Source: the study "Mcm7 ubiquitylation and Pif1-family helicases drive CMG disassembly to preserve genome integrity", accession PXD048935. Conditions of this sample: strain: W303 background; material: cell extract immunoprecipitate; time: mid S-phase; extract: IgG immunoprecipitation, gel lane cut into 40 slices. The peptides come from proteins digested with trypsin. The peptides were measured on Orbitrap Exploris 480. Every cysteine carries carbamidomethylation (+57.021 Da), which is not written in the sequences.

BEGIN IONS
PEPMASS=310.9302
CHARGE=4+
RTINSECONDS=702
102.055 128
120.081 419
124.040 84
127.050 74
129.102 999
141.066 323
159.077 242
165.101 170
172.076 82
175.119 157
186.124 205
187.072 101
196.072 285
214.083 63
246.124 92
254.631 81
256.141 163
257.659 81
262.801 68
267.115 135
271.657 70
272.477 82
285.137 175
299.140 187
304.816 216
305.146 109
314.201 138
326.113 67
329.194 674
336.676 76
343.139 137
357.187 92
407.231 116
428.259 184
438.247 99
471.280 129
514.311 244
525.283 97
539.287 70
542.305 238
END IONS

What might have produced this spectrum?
{"GELKADIGKPGR": "99%"}

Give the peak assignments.
E immonium 102.055
a2 159.077
y3^2 165.101
y1 175.119
b2 187.072
y5^2 257.659
y6^2 314.201
y3 329.194
y8^2 407.231
y9^2 471.280
y5 514.311
b11-NH3^2 525.283

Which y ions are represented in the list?
y1, y3, y5, y6, y8 and y9.

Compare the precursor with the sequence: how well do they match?
Using the theoretical m/z of 310.9307, one obtains an error of -1.5 ppm.